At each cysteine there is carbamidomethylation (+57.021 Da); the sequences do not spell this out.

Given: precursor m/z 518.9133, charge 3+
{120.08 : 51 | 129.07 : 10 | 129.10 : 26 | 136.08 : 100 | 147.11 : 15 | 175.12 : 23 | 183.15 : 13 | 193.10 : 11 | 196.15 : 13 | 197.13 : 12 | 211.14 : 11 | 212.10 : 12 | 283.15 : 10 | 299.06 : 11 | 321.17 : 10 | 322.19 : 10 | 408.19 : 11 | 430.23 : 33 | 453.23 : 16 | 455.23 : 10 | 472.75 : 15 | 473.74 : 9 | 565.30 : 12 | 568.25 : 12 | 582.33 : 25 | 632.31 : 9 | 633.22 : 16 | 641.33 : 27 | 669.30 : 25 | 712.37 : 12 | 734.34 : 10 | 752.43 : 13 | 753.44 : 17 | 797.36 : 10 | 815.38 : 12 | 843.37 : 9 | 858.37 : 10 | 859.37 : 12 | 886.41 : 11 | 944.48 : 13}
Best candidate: AGYFGDPLAPNPADK with a sodium ion in place of a proton (+21.982 Da) (unlocalised) (prob. 90%)
From protein: Laminin subunit gamma-2 (LAMC2, Q13753)
Fragment ions:
{120.08 : 51 imm F | 129.07 : 10 b2 | 129.10 : 26 y1-H2O | 136.08 : 100 imm Y | 147.11 : 15 y1 | 175.12 : 23 n/a | 183.15 : 13 internal PL-CO | 193.10 : 11 n/a | 196.15 : 13 n/a | 197.13 : 12 n/a | 211.14 : 11 internal PL | 212.10 : 12 internal PN | 283.15 : 10 n/a | 299.06 : 11 n/a | 321.17 : 10 y6++ | 322.19 : 10 n/a | 408.19 : 11 n/a | 430.23 : 33 y4 | 453.23 : 16 n/a | 455.23 : 10 n/a | 472.75 : 15 n/a | 473.74 : 9 n/a | 565.30 : 12 n/a | 568.25 : 12 n/a | 582.33 : 25 n/a | 632.31 : 9 y12++ | 633.22 : 16 b6 | 641.33 : 27 y6 | 669.30 : 25 n/a | 712.37 : 12 y7 | 734.34 : 10 n/a | 752.43 : 13 n/a | 753.44 : 17 n/a | 797.36 : 10 n/a | 815.38 : 12 a8 | 843.37 : 9 b8 | 858.37 : 10 n/a | 859.37 : 12 n/a | 886.41 : 11 n/a | 944.48 : 13 n/a}

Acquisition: The sample was taken from Homo sapiens. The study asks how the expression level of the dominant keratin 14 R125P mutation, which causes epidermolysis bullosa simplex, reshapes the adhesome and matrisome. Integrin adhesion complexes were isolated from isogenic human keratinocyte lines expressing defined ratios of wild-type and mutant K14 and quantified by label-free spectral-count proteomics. Cells grown 72 h, crosslinked with DTBP, lysed in RIPA, cell bodies washed off, adhesion complexes scraped, acetone-precipitated, in-gel trypsin digested; nanoLC-MS/MS (UltiMate 3000, Q Exactive HF, 60 min gradient), Mascot/Scaffold spectral counting. The sample: material: integrin adhesion complexes from keratinocytes; time: 72 h culture; extract: DTBP-crosslinked integrin adhesion complex isolation, in-gel trypsin digestion. The peptides result from digestion with trypsin. Instrument = Q Exactive HF.